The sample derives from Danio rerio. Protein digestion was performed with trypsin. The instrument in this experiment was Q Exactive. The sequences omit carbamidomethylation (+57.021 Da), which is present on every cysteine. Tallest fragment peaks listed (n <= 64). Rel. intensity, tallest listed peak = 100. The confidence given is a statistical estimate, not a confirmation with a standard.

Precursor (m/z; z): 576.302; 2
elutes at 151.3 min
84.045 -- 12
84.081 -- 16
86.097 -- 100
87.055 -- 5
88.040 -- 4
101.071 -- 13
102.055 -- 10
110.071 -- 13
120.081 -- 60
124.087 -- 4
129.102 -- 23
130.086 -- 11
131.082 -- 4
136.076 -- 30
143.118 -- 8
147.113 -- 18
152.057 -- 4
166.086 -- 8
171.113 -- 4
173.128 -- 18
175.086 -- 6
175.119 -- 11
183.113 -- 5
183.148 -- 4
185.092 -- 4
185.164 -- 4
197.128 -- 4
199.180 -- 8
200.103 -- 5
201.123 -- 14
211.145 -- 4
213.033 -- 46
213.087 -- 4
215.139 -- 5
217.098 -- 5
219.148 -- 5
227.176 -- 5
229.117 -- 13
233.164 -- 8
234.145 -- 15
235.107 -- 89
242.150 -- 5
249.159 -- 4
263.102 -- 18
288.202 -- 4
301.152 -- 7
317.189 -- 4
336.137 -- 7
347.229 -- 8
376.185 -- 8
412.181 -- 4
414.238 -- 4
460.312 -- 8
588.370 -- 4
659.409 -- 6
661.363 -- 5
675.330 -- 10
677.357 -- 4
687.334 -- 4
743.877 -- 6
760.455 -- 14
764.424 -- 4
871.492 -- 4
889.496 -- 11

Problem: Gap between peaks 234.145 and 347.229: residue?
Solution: The separation is 113.084, consistent with leucine or isoleucine (L/I) at residue mass 113.084.

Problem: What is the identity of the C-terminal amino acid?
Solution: Residue: lysine (K).

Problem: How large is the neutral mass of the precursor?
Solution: By the relation M = (m/z − 1.00728) × 2, M is 1150.589 Da.

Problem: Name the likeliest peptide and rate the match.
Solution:
  DFETAQLLSK | 0.99

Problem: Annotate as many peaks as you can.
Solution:
m/z 84.045: immonium E-H2O
m/z 84.081: immonium K-NH3
m/z 86.097: immonium L/I
m/z 88.040: a1
m/z 101.071: immonium Q
m/z 102.055: immonium E
m/z 120.081: immonium F
m/z 129.102: y1-H2O
m/z 130.086: y1-NH3
m/z 147.113: y1
m/z 173.128: internal LS-CO
m/z 183.113: internal LS-H2O
m/z 199.180: internal LL-CO
m/z 200.103: internal AQ
m/z 201.123: internal LS
m/z 227.176: internal LL
m/z 234.145: y2
m/z 235.107: a2
m/z 242.150: internal QL
m/z 263.102: b2
m/z 301.152: internal TAQ
m/z 347.229: y3
m/z 460.312: y4
m/z 588.370: y5
m/z 659.409: y6
m/z 760.455: y7
m/z 871.492: y8-H2O
m/z 889.496: y8

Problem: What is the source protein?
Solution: Myosin heavy chain 4 (myhc4, A2BGX6), residues 1086 to 1095; number of other genes with the same peptide: 1.